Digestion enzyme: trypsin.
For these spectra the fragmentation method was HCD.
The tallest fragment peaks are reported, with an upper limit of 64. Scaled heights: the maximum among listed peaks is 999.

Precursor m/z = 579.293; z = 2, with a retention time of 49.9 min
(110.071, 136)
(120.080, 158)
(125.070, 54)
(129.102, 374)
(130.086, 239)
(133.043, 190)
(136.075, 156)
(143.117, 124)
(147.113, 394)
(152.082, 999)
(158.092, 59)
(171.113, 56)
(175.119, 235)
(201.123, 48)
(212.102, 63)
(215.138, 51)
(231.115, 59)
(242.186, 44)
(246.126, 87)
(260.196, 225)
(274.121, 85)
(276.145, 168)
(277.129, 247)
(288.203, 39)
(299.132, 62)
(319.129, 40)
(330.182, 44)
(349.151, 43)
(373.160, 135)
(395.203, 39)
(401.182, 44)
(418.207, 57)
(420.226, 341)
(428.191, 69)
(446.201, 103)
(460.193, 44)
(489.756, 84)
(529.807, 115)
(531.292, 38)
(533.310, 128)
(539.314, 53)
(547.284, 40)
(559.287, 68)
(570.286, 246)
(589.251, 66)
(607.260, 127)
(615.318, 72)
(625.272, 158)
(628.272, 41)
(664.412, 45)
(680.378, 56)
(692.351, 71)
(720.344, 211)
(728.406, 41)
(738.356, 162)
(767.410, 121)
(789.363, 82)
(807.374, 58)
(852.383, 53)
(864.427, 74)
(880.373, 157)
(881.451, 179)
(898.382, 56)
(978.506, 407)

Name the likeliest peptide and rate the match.
(ac)-HPNSFIC(cam)LK (prob. 0.99)

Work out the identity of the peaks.
152.082 [a1]; 978.506 [y8]; 147.113 [y1]; 129.102 [y1-H2O]; 420.226 [y3]; 277.129 [b2]; 570.286 [parent-H2O^2+]; 130.086 [y1-NH3]; 260.196 [y2]; 720.344 [b6-H2O]; 133.043 [Imm-C(cam)]; 881.451 [y7]; 738.356 [b6]; 625.272 [b5]; 120.080 [Imm-F]; 880.373 [b7-H2O]; 110.071 [Imm-H]; 373.160 [b3-H2O]; 533.310 [y4]; 607.260 [b5-H2O]; 767.410 [y6]; 446.201 [int(PNSF)]; 246.126 [int(IC(cam)-CO)]; 274.121 [int(IC(cam))]; 489.756 [y8^2+]; 864.427 [y7-NH3]; 559.287 [int(PNSFI)]; 212.102 [int(PN)]; 299.132 [int(PNS)]; 680.378 [y5]; 898.382 [b7]; 460.193 [b4-H2O]; 242.186 [y2-H2O]; 349.151 [int(NSF)]

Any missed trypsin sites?
Zero.

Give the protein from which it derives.
Mimecan (OGN, P20774), residues 282 to 290.